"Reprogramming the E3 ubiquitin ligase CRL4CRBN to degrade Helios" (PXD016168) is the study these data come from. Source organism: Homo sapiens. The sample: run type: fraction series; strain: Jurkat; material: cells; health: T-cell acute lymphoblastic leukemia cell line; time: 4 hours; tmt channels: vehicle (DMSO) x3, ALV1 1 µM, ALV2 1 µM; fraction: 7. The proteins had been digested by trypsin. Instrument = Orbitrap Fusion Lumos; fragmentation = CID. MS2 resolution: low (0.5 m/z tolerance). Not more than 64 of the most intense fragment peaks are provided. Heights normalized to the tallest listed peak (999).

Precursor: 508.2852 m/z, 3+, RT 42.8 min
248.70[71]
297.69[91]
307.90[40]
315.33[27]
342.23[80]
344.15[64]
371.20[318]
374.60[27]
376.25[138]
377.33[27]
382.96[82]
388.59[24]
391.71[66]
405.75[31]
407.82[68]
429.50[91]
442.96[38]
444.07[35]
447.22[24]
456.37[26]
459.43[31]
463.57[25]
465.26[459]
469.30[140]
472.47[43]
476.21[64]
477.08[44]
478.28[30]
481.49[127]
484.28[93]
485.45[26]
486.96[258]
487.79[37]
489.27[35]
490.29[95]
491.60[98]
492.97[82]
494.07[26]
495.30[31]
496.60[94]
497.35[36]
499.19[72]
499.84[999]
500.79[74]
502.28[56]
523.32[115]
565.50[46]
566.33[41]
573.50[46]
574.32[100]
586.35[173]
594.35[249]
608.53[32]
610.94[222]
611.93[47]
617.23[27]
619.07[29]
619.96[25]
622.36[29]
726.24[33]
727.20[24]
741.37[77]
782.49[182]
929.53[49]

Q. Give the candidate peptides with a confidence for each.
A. (+229.16)-AVDAPVM(+15.99)AM(+15.99)K(+229.16)
Probability correct: 99%
Other possibilities: none in contention

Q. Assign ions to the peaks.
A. 376.25 y1 | 523.32 y2 | 594.35 y3 | 297.69 y3++ | 741.37 y4 | 371.20 y4++ | 469.30 y6++ | 586.35 b4 | 342.23 b5++ | 782.49 b6 | 391.71 b6++ | 929.53 b7 | 465.26 b7++ | 574.32 b9++ | 382.96 b6-H2O++ | 377.33 y1 isotope